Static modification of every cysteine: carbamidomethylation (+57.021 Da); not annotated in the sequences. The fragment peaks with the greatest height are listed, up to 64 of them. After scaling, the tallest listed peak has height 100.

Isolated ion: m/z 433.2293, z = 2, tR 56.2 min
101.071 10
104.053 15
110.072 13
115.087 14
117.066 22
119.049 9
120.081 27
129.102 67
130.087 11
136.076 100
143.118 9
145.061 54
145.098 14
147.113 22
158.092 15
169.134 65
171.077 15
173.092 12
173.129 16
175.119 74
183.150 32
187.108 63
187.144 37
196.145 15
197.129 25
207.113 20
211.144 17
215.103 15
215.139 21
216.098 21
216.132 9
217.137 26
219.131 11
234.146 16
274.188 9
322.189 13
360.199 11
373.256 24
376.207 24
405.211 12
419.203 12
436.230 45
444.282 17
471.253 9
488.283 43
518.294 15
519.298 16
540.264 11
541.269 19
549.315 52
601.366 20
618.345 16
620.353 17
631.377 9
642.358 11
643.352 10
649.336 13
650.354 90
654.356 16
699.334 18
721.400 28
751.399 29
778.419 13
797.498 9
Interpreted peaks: 175.12: y_1, 145.06: b_2, 549.32: y_4, 436.23: y_3, 721.40: y_6, 120.08: F immonium, 117.07: a_2, 216.10: b_3, 158.09: y_1-NH3, 778.42: y_7, 322.19: y_2, 419.20: y_3-NH3
Likeliest peptide: SGATLNFR (firm, 99%)
Molecular formula: C37H60N12O12 | Calculated monoisotopic mass: 864.4454 Da | Matched intensity: 24%

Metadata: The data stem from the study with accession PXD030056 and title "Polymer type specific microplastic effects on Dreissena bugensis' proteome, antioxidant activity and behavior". The sample analysed here came from Dreissena rostriformis bugensis. Sample details: material: digestive gland. Proteins were subjected to digestion with trypsin. The experiment used Q Exactive HF-X as its mass spectrometer.